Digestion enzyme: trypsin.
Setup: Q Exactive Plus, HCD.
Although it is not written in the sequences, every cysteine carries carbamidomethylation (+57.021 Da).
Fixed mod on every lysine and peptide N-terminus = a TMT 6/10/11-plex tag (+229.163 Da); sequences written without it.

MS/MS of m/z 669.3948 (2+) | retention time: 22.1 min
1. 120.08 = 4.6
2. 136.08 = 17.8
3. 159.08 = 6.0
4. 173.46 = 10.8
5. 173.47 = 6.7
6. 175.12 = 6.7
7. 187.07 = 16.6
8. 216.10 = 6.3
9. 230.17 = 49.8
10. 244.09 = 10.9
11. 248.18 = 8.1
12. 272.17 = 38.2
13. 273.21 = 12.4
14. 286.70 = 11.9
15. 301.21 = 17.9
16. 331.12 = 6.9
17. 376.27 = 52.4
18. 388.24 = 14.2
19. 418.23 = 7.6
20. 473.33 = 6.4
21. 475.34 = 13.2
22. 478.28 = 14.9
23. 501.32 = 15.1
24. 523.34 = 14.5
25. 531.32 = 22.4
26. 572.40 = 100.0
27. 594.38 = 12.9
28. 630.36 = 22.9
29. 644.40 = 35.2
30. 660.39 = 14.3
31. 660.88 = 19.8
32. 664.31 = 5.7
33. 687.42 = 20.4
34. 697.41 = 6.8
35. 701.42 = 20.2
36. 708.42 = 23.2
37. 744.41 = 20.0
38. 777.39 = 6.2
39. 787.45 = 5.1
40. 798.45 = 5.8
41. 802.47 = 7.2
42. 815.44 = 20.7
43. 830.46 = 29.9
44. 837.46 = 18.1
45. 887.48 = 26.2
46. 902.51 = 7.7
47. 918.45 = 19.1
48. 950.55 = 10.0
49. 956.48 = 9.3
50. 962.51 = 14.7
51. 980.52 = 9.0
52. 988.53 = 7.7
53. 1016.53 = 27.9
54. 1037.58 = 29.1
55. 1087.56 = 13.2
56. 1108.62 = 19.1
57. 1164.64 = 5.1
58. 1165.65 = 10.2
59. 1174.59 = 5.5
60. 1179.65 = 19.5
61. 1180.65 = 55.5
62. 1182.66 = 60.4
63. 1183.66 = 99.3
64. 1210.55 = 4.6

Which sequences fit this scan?
ASLENAFK, probability 0.99

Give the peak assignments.
376.27 is y1+ | 523.34 is y2+ | 594.38 is y3+ | 708.42 is y4+ | 837.46 is y5+ | 950.55 is y6+ | 1037.58 is y7+ | 301.21 is b1+ | 388.24 is b2+ | 501.32 is b3+ | 630.36 is b4+ | 744.41 is b5+ | 815.44 is b6+ | 962.51 is b7+ | 273.21 is a1+ | 473.33 is a3+ | 787.45 is a6+ | 660.39 is parent-H2O++ | 660.88 is parent-NH3++ | 120.08 is immonium F | 230.17 is tag ion